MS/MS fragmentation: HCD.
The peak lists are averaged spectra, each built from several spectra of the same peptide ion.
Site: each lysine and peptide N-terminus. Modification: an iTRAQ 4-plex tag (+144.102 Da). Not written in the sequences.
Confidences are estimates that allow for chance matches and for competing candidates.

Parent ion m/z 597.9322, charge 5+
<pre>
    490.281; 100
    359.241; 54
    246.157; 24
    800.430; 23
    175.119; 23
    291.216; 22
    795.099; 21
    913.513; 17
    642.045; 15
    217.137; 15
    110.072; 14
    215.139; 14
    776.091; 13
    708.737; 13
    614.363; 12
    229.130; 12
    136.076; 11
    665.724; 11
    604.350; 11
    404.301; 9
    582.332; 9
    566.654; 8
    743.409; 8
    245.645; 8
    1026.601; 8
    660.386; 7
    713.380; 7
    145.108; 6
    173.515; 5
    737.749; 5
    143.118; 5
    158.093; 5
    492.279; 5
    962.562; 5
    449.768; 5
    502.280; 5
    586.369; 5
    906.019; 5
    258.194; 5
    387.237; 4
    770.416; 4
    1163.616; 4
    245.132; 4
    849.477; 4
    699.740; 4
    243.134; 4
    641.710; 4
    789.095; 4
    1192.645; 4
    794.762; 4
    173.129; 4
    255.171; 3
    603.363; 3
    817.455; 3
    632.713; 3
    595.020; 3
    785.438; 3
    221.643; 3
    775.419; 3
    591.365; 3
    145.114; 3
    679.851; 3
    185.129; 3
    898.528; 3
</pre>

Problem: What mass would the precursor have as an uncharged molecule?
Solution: By the relation M = (m/z − 1.00728) × 5, M is 2984.625 Da.

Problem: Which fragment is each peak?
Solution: 490.28: y4, 359.24: y3, 246.16: y2, 800.43: b6, 175.12: y1, 795.10: b19 3+, 913.51: b7, 642.05: b14 3+, 217.14: internal IM-CO, 110.07: Imm-H, 215.14: internal IE-CO, 776.09: b18 3+, 708.74: b16 3+, 614.36: b4, 229.13: y2-NH3, 665.72: b15 3+, 604.35: b13 3+, 582.33: b9 2+, 566.65: b12 3+, 743.41: b5, 245.65: y4 2+, 1026.60: b8, 660.39: y6, 713.38: b11 2+, 145.11: tag ion, 737.75: b17 3+, 158.09: y1-NH3, 962.56: b14 2+, 586.37: a4, 906.02: b13 2+, 258.19: b1, 387.24: b2, 245.13: internal IM, 849.48: b12 2+, 243.13: internal IE, 603.36: y5, 775.42: y7, 185.13: internal LA

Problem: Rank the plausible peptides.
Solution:
* IENIEGIIHFDKILAESDGIMIAR (0.99)

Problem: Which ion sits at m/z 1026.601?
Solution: The peak at m/z 1026.601 is the ion b8, which here means the first 8 residues (IENIEGII), charge 1+.

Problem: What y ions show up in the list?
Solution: y1, y2, y3, y4, y5, y6 and y7.